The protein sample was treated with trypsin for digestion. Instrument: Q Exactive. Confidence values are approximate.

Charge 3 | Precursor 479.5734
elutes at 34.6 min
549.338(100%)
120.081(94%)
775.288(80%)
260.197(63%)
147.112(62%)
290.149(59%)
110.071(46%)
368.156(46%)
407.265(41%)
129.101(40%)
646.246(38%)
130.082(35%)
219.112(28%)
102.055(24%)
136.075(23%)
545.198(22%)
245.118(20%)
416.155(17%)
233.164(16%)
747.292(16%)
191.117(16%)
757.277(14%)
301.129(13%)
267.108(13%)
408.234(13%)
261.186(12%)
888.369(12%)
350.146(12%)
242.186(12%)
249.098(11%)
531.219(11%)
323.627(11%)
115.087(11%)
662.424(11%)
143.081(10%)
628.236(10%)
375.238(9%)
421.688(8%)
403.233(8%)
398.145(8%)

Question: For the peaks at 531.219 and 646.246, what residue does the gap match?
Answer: Gap of 115.027 observed, consistent with residue mass 115.027 for aspartate (D).

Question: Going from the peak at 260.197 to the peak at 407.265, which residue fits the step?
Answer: Observed 147.068, residue mass 147.068, matched to phenylalanine (F).

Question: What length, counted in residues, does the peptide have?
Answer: Residues: 12.

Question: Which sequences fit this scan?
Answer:
  TEHYDELAAFLK, 99%

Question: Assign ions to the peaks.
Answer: 102.055 = imm E; 110.071 = imm H; 115.087 = int AA-CO; 120.081 = imm F; 129.101 = y1-H2O; 136.075 = imm Y; 143.081 = int AA; 147.112 = y1; 191.117 = int AF-CO; 219.112 = int AF; 242.186 = y2-H2O; 249.098 = int EH-H2O; 260.197 = y2; 267.108 = int EH; 290.149 = int AAF; 301.129 = int HY; 323.627 = b5++; 350.146 = b3-H2O; 368.156 = b3; 403.233 = int LAAF; 407.265 = y3; 416.155 = int HYD; 531.219 = b4; 545.198 = int EHYD; 549.338 = y5; 628.236 = b5-H2O; 646.246 = b5; 662.424 = y6; 747.292 = a6; 757.277 = b6-H2O; 775.288 = b6; 888.369 = b7

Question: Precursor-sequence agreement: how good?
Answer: Against the calculated m/z of 479.5734, the error is 0.0 ppm.

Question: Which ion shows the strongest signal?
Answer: m/z 549.338 represents y5, namely the last 5 residues (AAFLK), charge 1+.

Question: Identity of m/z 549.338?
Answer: Ion: y5. m/z: 549.338. Corresponds to the last 5 residues (AAFLK), charge 1+.